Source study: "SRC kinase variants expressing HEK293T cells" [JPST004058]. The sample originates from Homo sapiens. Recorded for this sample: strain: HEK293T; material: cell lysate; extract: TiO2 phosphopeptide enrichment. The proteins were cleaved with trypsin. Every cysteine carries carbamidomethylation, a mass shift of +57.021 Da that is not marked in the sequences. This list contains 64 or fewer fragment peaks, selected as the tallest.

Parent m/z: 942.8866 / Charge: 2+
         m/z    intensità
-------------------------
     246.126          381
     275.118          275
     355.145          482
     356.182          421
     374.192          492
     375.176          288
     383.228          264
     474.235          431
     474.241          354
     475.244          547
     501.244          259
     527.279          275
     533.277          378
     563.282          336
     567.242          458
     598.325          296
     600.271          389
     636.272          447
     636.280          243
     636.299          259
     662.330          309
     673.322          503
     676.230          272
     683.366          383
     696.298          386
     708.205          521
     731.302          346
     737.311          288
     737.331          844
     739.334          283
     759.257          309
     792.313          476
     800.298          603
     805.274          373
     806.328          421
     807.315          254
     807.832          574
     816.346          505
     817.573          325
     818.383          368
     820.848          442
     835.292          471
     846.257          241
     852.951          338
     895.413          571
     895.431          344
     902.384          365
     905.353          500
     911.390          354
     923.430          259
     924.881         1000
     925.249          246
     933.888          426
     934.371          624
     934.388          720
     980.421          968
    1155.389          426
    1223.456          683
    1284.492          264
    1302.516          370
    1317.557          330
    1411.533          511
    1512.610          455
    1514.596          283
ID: CIVTSTY[+79.9663]GWTANM[+15.9949]ER (very strong)
PTMs: phosphorylation on Y7 and oxidation on M13; Monoisotopic mass: 1883.7583 Da; Error: +0.2 ppm; Bond coverage: 7 of 14; Observed mass: 1883.759 Da; Cleavage: one end was not made by the enzyme; Residues the ladder does not order: C1-I2, S5-T6, G8-W9, A11-R15
Annotated peaks:
m/z 246.13: a2
m/z 474.24: b4
m/z 501.24: y4-CH4SO
m/z 636.28: y5
m/z 662.33: b6
m/z 737.33: y6
m/z 806.33: y13++
m/z 905.35: b7
m/z 933.89: precursor-H2O++
m/z 934.37: precursor-NH3++
m/z 934.39: precursor-H2O++ M+1
m/z 980.42: y8
m/z 1223.46: y9
m/z 1302.52: b11-H2O
m/z 1411.53: y11
m/z 1512.61: y12